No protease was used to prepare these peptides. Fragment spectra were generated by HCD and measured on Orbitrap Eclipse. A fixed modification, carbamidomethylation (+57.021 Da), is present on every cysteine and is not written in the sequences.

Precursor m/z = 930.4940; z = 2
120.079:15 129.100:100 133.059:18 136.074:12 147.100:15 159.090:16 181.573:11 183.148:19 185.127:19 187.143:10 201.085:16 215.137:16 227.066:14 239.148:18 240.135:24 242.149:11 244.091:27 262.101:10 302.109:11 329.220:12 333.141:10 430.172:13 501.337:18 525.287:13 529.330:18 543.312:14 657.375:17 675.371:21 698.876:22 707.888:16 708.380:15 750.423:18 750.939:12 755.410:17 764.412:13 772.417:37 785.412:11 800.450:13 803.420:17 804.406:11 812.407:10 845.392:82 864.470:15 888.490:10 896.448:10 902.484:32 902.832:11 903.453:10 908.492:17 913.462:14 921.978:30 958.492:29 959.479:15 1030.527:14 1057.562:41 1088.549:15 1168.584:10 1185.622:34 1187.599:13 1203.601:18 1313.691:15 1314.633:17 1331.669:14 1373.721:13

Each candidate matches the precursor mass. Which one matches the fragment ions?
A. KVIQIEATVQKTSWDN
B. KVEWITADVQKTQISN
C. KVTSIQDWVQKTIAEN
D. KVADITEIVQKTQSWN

C fits best. Number of matched b and y ions: 2 for A, 3 for B, 17 for C and 2 for D.

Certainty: very strong
Peak labels: [(133.059, "y1"), (159.090, "imm. W"), (185.127, "int. IA"), (187.143, "int. TI-CO"), (201.085, "int. AE"), (215.137, "int. TI"), (242.149, "int. IQ"), (244.091, "y2-H2O"), (262.101, "y2"), (329.220, "b3"), (333.141, "y3"), (430.172, "int. QDW"), (501.337, "a5"), (529.330, "b5"), (657.375, "b11++"), (675.371, "y6"), (698.876, "b12-H2O++"), (707.888, "b12++"), (755.410, "b13-H2O++"), (772.417, "b7"), (785.412, "y7-H2O"), (803.420, "y7"), (864.470, "b15++"), (902.484, "y8"), (921.978, "precursor-NH3++"), (958.492, "b8"), (1057.562, "b9"), (1168.584, "b10-NH3"), (1185.622, "b10"), (1203.601, "y10"), (1314.633, "y11-NH3"), (1331.669, "y11")]